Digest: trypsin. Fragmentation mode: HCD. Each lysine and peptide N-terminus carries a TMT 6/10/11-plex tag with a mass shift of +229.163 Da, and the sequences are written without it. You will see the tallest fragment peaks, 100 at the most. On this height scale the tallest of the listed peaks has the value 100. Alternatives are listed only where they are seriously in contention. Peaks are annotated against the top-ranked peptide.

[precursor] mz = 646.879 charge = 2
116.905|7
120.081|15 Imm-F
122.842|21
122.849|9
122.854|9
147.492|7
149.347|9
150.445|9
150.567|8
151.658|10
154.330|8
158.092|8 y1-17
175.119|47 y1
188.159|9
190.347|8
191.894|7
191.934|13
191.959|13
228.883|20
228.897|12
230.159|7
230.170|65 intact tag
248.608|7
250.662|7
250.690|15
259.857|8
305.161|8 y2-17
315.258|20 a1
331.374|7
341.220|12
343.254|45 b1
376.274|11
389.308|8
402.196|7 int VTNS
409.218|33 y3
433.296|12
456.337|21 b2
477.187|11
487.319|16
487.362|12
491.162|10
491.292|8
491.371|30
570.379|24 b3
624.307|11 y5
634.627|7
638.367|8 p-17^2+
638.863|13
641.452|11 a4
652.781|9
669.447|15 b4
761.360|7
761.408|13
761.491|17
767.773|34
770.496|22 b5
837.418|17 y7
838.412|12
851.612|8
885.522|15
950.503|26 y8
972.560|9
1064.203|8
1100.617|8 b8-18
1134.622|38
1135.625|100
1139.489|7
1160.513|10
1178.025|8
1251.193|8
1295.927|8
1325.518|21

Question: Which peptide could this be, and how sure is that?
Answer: LINVTNSFR (very high)

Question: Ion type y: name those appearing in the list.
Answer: y1, y3, y5, y7 and y8.

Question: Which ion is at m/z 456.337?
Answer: The ion at m/z 456.337 is b2, corresponding to the first 2 residues (LI), charge 1+.

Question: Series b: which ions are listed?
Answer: b1, b2, b3, b4 and b5.

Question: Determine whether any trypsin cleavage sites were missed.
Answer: The peptide contains none.